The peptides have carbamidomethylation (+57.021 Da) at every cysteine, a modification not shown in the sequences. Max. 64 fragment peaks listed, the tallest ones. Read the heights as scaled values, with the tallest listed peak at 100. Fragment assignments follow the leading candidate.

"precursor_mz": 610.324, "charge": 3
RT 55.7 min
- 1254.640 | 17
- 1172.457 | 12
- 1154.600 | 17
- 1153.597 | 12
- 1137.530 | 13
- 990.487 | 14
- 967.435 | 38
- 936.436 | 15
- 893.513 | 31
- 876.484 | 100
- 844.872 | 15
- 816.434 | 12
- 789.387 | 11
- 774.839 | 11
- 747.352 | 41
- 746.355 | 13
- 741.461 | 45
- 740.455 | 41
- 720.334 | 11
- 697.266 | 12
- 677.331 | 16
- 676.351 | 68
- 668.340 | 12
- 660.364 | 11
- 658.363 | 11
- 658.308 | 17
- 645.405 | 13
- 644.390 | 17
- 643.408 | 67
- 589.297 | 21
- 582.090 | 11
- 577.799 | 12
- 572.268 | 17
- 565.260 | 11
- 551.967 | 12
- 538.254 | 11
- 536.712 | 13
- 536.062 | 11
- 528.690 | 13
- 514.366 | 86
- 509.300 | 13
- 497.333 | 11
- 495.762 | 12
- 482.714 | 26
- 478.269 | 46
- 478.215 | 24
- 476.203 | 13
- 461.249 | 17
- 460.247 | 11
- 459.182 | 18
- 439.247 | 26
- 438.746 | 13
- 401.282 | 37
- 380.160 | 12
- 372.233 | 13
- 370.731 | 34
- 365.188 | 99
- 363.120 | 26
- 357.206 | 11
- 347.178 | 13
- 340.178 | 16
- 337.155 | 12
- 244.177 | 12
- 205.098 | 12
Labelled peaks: no assignments
Possible sequences: no peptide assigned

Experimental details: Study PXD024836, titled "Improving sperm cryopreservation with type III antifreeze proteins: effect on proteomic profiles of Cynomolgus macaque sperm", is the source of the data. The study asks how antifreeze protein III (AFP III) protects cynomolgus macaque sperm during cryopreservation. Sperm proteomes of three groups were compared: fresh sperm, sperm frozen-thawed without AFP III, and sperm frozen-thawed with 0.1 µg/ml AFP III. Sample conditions: organism: Macaca fascicularis; material: sperm. Digestion was done with trypsin. Instrument for these spectra: timsTOF Pro.